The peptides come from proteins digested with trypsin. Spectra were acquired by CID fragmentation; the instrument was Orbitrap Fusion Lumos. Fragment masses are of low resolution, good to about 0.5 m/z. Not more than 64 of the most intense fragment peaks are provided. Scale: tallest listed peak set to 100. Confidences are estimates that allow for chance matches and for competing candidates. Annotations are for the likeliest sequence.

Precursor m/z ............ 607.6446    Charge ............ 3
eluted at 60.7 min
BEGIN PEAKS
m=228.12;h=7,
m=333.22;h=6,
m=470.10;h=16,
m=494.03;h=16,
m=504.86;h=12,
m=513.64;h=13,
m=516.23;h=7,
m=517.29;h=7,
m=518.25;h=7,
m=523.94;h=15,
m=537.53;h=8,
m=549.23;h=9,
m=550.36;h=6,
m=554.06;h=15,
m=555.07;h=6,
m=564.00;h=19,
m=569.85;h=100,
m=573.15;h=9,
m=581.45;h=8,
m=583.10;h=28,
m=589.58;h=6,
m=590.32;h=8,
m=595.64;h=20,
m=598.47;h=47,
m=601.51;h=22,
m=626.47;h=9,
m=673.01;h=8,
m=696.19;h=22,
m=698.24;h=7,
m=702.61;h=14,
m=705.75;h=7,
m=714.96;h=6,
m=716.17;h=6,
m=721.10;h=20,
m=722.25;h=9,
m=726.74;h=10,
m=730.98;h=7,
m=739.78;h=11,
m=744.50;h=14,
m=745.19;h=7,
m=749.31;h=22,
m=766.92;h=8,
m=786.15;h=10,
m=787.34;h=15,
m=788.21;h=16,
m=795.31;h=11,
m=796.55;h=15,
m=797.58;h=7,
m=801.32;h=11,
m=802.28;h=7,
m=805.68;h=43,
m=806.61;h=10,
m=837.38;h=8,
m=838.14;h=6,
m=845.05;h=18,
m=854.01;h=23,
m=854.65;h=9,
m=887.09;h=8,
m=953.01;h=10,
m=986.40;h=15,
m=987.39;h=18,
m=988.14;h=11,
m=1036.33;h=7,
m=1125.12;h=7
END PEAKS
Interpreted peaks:
ion	m/z
y3+	333.22
y4+	470.10
y10++	513.64
b10-H2O++	554.06
y15+++	569.85
y5+	583.10
precursor-H2O+++	601.51
y6+	696.19
y13++ or y7-H2O+	749.31
b6+	795.31
y14++	805.68
y15++	854.65
b9-H2O+	1036.33
Putative IDs:
1) LPLC(+125.05)QDTGTAIIHGEK: very strong, 99%
Modifications: N-ethylmaleimide on C4 | Molecular formula: C79H129N21O26S | Precursor error: -1.0 ppm | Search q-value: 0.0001 | Neutral mass: 1819.912 Da | Order not fixed by the main ion series: L3-D6, T7-A10, G14-K16